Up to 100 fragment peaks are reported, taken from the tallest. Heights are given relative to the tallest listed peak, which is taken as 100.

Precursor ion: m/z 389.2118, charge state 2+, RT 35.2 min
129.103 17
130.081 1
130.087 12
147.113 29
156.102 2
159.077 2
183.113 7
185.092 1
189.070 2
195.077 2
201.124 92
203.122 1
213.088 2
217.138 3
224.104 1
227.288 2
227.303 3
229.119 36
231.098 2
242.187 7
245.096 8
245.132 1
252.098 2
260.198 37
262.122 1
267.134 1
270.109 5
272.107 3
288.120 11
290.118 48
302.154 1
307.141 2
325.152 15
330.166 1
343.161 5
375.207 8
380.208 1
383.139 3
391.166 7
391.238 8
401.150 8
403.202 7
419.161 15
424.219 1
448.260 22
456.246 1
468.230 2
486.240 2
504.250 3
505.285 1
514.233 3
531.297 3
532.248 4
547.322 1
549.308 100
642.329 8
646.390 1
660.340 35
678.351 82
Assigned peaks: [(147.113, "y1 +K"), (260.198, "y2 +I"), (391.238, "y3 +M"), (448.260, "y4 +G"), (549.308, "y5 +T"), (678.351, "y6 +E"), (229.119, "b2 +VE"), (330.166, "b3 +T"), (129.103, "y1-18"), (130.087, "y1-17"), (242.187, "y2-18"), (531.297, "y5-18"), (660.340, "y6-18"), (201.124, "a2"), (380.208, "parent-18(2+)"), (159.077, "int(TG)"), (189.070, "int(GM)"), (213.088, "int(ET-18)"), (217.138, "int(MI-28)"), (231.098, "int(ET)"), (245.132, "int(MI)"), (270.109, "int(ETG-18)"), (272.107, "int(TGM-18)"), (288.120, "int(ETG)"), (290.118, "int(TGM)"), (302.154, "int(GMI)"), (403.202, "int(TGMI)"), (419.161, "int(ETGM)")]
First choice: VETGMIK (0.99)
Modifications: none
Calculated monoisotopic mass: 776.4102 Da
Share of listed intensity explained: 84%
Cleavages seen: 6 of 6
Measured neutral mass: 776.409 Da
Stretches of unproven order: none

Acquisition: This one is from Arabidopsis thaliana. Sample conditions: strain: Col-0; material: seedlings, 7-day-old; extract: streptavidin pull-down of biotinylated proteins, on-bead trypsin digest. Protein digestion was performed with trypsin. Fragmentation: HCD; instrument: Orbitrap Exploris 480.